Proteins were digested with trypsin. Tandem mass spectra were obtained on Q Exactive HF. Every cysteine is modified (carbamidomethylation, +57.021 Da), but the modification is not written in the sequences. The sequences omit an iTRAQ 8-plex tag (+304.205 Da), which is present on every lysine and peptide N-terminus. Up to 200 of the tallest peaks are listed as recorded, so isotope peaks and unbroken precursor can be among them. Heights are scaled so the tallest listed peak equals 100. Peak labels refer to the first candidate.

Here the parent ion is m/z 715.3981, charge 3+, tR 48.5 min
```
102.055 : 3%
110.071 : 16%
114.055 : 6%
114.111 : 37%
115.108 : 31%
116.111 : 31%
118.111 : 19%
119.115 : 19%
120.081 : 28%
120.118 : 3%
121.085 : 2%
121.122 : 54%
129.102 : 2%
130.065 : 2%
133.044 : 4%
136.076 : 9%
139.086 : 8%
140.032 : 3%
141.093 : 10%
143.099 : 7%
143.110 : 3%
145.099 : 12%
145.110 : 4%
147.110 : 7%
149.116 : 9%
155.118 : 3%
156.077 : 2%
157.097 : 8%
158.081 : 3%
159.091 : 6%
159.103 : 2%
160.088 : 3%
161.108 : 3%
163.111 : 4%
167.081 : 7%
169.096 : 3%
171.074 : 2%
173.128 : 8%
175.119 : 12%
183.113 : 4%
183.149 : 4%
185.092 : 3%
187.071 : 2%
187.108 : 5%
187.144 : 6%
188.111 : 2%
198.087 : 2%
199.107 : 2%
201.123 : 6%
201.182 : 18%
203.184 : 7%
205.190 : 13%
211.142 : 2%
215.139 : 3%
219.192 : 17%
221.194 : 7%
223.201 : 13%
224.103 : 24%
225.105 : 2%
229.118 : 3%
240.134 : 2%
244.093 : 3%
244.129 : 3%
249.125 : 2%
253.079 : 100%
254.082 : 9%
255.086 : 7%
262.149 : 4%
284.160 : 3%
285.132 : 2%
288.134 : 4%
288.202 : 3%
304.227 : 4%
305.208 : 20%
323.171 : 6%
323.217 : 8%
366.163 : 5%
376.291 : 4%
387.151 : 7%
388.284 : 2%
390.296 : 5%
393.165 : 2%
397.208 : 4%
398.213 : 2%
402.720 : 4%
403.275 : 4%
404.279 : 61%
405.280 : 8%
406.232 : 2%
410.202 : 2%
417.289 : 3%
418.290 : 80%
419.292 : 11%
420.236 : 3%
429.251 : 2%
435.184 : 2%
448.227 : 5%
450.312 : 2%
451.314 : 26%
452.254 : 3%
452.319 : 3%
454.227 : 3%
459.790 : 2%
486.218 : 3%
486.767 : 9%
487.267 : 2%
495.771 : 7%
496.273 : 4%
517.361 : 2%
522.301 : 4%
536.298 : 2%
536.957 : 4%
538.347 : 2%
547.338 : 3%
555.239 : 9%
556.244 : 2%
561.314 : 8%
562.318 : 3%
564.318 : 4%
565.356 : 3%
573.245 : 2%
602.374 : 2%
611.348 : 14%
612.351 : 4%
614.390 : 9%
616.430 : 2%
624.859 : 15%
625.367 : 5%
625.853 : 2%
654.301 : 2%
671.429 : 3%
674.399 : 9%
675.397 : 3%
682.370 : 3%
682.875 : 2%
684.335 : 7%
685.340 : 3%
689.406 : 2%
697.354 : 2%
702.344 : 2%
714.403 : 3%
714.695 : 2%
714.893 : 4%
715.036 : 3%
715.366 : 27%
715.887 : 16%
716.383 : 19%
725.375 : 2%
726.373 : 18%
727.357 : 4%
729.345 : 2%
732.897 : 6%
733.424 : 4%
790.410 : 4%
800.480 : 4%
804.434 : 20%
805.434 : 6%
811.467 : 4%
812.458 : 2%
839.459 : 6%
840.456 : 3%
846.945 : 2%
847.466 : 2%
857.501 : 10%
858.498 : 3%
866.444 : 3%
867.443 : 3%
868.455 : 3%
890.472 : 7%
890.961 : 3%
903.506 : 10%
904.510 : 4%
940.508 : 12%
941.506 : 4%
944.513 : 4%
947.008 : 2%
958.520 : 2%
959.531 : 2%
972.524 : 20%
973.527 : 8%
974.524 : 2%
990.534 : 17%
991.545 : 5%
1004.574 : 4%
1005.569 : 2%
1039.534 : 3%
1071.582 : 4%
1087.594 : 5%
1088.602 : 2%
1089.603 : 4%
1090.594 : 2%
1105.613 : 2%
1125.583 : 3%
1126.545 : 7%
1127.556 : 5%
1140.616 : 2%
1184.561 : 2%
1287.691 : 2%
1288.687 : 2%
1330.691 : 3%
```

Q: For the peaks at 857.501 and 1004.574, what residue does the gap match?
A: For a gap of 147.073, the match is phenylalanine (F), with residue mass 147.068.

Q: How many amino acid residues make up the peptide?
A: 14 residues in total.

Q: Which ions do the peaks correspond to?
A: 102.055 = immonium E | 114.111 = tag reporter | 115.108 = tag reporter | 116.111 = tag reporter | 118.111 = tag reporter | 119.115 = tag reporter | 120.118 = tag reporter | 121.122 = tag reporter | 133.044 = immonium C(cam) | 376.291 = a1 | 404.279 = b1 | 405.280 = b1 isotope | 420.236 = y4++ | 451.314 = y1 | 452.319 = y1 isotope | 611.348 = y2 | 612.351 = y2 isotope | 671.429 = b4 | 726.373 = y3 | 800.480 = b5 | 839.459 = y4 | 840.456 = y4 isotope | 857.501 = b6 | 858.498 = b6 isotope | 940.508 = y5 | 941.506 = y5 isotope | 1004.574 = b7 | 1005.569 = b7 isotope | 1087.594 = b8-H2O | 1088.602 = b8-H2O isotope | 1105.613 = b8 | 1140.616 = y7 | 1287.691 = y8 | 1288.687 = y8 isotope

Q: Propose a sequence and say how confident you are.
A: VPIGEGFTVTLN[+0.9840]CK
Estimated confidence: 99%
Competing matches: none found

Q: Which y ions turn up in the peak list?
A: y1, y2, y3, y4, y5, y7 and y8.

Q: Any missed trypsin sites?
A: No, none.